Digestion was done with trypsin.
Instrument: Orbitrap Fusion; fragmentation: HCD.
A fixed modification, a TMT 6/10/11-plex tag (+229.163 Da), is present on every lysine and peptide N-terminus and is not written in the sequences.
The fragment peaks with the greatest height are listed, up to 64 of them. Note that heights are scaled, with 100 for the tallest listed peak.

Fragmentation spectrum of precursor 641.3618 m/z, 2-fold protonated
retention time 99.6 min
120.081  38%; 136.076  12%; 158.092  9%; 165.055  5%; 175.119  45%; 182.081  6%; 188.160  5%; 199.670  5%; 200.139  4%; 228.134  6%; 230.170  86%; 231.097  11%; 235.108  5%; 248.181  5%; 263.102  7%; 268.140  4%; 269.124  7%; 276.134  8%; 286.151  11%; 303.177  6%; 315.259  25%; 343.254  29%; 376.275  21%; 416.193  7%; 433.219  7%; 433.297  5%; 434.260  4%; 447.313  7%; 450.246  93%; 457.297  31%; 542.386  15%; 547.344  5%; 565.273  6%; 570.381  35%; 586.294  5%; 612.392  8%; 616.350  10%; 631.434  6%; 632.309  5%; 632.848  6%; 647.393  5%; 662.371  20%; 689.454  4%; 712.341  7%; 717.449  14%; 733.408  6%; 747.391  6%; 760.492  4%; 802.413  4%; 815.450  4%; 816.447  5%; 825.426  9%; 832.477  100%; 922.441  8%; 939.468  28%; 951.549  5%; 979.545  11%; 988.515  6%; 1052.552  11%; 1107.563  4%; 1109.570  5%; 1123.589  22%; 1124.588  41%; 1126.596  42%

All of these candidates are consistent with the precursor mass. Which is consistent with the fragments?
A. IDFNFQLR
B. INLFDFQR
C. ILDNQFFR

Best fit: B
Series b and y, matched ions: 3 for A, 13 for B and 3 for C.

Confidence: 0.99
Peak labels: imm. F (120.081) | y1-NH3 (158.092) | y1 (175.119) | internal NL-CO (200.139) | internal NL (228.134) | tag ion (230.170) | internal FD-CO (235.108) | internal FD (263.102) | internal FQ (276.134) | y2-NH3 (286.151) | y2 (303.177) | a1 (315.259) | b1 (343.254) | y3-NH3 (433.219) | y3 (450.246) | b2 (457.297) | a3 (542.386) | y4 (565.273) | b3 (570.381) | p-NH3^2 (632.848) | a4 (689.454) | y5 (712.341) | b4 (717.449) | b5-NH3 (815.450) | y6 (825.426) | b5 (832.477) | y7-NH3 (922.441) | y7 (939.468) | a6 (951.549) | b6 (979.545)